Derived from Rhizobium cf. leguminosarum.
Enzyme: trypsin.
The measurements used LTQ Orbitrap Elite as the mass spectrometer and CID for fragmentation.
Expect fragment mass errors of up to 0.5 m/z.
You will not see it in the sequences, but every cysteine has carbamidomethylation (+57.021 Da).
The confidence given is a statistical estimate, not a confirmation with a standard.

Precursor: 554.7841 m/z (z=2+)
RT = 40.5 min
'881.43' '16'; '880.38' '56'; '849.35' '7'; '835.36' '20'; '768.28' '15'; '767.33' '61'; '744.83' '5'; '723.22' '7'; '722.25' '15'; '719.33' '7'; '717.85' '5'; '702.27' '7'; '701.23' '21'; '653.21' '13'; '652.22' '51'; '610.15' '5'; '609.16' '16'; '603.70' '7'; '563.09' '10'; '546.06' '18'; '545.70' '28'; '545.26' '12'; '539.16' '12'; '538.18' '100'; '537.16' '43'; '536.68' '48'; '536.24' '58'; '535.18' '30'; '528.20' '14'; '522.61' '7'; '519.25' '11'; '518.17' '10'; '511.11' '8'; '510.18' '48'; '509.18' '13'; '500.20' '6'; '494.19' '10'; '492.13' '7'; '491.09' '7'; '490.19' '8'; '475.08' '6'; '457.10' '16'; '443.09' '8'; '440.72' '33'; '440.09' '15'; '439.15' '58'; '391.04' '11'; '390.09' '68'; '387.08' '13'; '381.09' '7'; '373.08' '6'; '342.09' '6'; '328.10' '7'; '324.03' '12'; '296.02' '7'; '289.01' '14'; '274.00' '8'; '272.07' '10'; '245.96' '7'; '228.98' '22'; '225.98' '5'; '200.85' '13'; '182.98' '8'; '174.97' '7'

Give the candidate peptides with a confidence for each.
EVLDVYTNR
Estimated probability: 99%

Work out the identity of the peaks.
174.97 [y1] | 228.98 [b2] | 272.07 [y2-NH3] | 289.01 [y2] | 324.03 [b3-H2O] | 342.09 [b3] | 373.08 [y3-NH3] | 390.09 [y3] | 391.04 [y3 isotope] | 439.15 [b4-H2O] | 440.09 [b4-H2O isotope] | 440.72 [y7 2+] | 457.10 [b4] | 490.19 [y8 2+] | 528.20 [a5] | 538.18 [b5-H2O] | 539.16 [b5-H2O isotope] | 545.70 [prec-H2O 2+] | 652.22 [y5] | 653.21 [y5 isotope] | 701.23 [b6-H2O] | 719.33 [b6] | 767.33 [y6] | 768.28 [y6 isotope] | 880.38 [y7] | 881.43 [y7 isotope]